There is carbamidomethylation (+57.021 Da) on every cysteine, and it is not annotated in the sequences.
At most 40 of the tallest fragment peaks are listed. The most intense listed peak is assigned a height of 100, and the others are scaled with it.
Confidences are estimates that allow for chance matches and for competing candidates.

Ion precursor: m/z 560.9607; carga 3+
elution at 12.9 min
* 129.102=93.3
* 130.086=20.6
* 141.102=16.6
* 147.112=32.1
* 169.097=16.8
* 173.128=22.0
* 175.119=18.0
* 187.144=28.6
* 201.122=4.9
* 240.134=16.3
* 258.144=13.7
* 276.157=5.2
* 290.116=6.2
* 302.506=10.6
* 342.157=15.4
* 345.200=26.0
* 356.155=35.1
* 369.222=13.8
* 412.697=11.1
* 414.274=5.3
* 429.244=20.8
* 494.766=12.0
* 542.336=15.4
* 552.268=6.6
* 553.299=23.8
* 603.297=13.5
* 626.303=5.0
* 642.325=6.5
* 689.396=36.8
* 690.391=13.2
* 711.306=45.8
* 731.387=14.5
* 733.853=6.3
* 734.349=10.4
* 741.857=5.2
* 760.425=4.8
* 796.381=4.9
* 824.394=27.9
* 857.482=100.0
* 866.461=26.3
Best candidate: KDGGESHIPAPTSTKR (confidence 90%)
Elemental formula: C70H117N23O25
Calculated mass: 1679.8591 Da
Share of listed intensity explained: 44%
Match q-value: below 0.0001
Identified fragments: 857.482 -> y8, 711.306 -> b7, 689.396 -> y6, 356.155 -> b7++, 824.394 -> b8, 345.200 -> y6++, 429.244 -> y8++, 175.119 -> y1, 169.097 -> internal-PA, 141.102 -> internal-PA-CO, 412.697 -> b8++, 760.425 -> y7

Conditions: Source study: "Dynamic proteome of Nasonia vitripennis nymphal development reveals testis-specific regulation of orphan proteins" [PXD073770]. Taxonomy: Nasonia vitripennis. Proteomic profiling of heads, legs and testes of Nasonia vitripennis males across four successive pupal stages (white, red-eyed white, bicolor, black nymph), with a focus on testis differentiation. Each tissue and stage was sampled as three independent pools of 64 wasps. Enzymatic digestion was performed using trypsin. Spectrometer: Q Exactive HF.